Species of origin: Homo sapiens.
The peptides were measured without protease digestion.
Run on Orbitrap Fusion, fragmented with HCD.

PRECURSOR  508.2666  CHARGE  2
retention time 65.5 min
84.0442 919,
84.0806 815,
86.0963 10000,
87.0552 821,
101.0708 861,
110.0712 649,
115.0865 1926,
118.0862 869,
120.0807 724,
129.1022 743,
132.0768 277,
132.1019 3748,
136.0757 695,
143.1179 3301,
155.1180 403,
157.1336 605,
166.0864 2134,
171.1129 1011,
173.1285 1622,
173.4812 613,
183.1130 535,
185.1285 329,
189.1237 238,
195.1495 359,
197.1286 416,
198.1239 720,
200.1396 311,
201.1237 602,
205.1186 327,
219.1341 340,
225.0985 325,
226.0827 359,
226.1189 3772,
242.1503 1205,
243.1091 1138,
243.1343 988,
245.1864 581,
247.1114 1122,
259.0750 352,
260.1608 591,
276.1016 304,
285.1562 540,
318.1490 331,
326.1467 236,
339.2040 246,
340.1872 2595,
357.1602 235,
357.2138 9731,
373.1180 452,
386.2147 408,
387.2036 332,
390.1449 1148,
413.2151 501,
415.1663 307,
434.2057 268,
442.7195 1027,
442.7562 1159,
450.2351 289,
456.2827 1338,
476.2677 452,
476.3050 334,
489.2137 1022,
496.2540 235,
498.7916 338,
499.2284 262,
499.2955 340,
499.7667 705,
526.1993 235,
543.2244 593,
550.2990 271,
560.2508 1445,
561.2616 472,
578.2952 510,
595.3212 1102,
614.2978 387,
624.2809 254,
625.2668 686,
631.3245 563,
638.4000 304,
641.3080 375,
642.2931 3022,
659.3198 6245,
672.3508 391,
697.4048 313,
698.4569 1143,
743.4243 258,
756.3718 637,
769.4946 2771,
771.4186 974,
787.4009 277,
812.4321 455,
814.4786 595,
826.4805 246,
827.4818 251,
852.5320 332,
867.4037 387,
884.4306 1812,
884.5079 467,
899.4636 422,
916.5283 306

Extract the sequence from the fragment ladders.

In neutral form, the 2+ precursor at m/z 508.2666 has a mass of 1014.519 Da.

y series, C-terminal residue first, counted from water plus a proton (19.018):
y1 132.1019: +113.0841 = L/I
y2 260.1608: +128.0589 = Q
y3 357.2138: +97.0530 = P
y4 456.2827: +99.0689 = V
Step from the last y ion to MH+: 559.24 = a gap of unknown composition

b ions in order from the N-terminus, measured from a proton (1.007):
b2 171.1129: +170.1056 = a gap (could be A + V, or G + L/I, in either order)
b3 285.1562: +114.0433 = N
b4 413.2151: +128.0589 = Q
b5 560.2508: +147.0357 = M(+15.99)
b6 659.3198: +99.0690 = V
b7 756.3718: +97.0520 = P
b8 884.4306: +128.0588 = Q
Mass difference, last b ion to MH+ minus H2O: 113.08 = L/I

What the steps support is <gap 170.1056>NQM[Oxidation]VPQL; they leave the rest open. Read L as L or I.

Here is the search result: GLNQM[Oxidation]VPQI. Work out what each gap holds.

170.1056 Da is GL, whose residues add up to 170.106.
The peptide's calculated mass is 1014.517 Da.

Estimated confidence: secure, 99%
Assignments: 86.0963 L/I immonium | 357.2138 y3 | 659.3198 b6 | 226.1189 int PQ | 132.1019 y1 | 143.1179 a2 | 642.2931 b6-NH3 | 340.1872 y3-NH3 | 884.4306 b8 | 560.2508 b5 | 456.2827 y4 | 242.1503 y2-H2O | 390.1449 int NQM[Oxidation] | 243.1091 int NQ | 595.3212 b6-CH4SO | 489.2137 int NQM[Oxidation]V | 171.1129 b2 | 243.1343 y2-NH3 | 84.0442 Q-NH3 immonium | 101.0708 Q immonium | 87.0552 N immonium | 198.1239 int PQ-CO | 756.3718 b7 | 543.2244 b5-NH3 | 260.1608 y2 | 631.3245 a6 | 285.1562 b3 | 413.2151 b4 | 476.2677 prec-CH4SO++ | 197.1286 int VP | 867.4037 b8-NH3 | 641.3080 b6-H2O | 276.1016 int QM[Oxidation] | 339.2040 y3-H2O | 496.2540 b5-CH4SO
Likely co-fragmented peptide: VM[Oxidation]APRTVLL, charge 2, m/z 508.30; its peaks: 245.1864 y2 | 247.1114 b2 | 318.1490 b3 | 672.3508 b6 | 698.4569 y6 | 769.4946 y7 | 771.4186 b7 | 884.5079 b8 | 916.5283 y8